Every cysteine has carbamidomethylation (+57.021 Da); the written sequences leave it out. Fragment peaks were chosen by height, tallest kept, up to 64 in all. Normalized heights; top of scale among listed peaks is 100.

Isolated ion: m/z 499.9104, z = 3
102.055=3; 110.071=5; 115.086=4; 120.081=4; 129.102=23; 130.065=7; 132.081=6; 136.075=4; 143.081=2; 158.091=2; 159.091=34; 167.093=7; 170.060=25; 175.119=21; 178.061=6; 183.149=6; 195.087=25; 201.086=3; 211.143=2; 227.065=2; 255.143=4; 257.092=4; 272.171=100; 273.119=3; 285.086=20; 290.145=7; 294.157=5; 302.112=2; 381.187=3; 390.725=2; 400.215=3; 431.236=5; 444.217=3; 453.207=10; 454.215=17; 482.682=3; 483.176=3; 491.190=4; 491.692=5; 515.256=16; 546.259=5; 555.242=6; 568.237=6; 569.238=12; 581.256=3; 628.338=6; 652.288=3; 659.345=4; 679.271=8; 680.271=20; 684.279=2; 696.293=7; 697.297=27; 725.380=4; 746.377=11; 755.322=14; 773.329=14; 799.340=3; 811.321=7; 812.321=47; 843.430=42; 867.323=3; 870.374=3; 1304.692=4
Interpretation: EDEKAEAPLAGDPR (confidence 0.90)
Error: -0.9 ppm; Bond coverage: 6 of 13; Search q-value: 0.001; Precursor neutral mass: 1496.709 Da
Fragment assignments:
102.055=3 <a1>; 110.071=5 <?>; 115.086=4 <?>; 120.081=4 <?>; 129.102=23 <?>; 130.065=7 <?>; 132.081=6 <?>; 136.075=4 <?>; 143.081=2 <?>; 158.091=2 <y1-17>; 159.091=34 <?>; 167.093=7 <?>; 170.060=25 <?>; 175.119=21 <y1>; 178.061=6 <?>; 183.149=6 <?>; 195.087=25 <?>; 201.086=3 <?>; 211.143=2 <?>; 227.065=2 <b2-18>; 255.143=4 <y2-17>; 257.092=4 <?>; 272.171=100 <y2>; 273.119=3 <?>; 285.086=20 <?>; 290.145=7 <?>; 294.157=5 <?>; 302.112=2 <?>; 381.187=3 <?>; 390.725=2 <?>; 400.215=3 <internal-KAEA>; 431.236=5 <?>; 444.217=3 <y4>; 453.207=10 <?>; 454.215=17 <?>; 482.682=3 <?>; 483.176=3 <?>; 491.190=4 <?>; 491.692=5 <?>; 515.256=16 <y5>; 546.259=5 <?>; 555.242=6 <b5-18>; 568.237=6 <?>; 569.238=12 <?>; 581.256=3 <?>; 628.338=6 <y6>; 652.288=3 <?>; 659.345=4 <?>; 679.271=8 <?>; 680.271=20 <?>; 684.279=2 <b6-18>; 696.293=7 <?>; 697.297=27 <?>; 725.380=4 <y7>; 746.377=11 <?>; 755.322=14 <b7-18>; 773.329=14 <b7>; 799.340=3 <?>; 811.321=7 <?>; 812.321=47 <?>; 843.430=42 <?>; 867.323=3 <?>; 870.374=3 <b8>; 1304.692=4 <?>

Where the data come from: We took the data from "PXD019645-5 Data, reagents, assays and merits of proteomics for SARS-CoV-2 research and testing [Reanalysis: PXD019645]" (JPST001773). The digesting enzyme was trypsin. MS used: Orbitrap Fusion Lumos.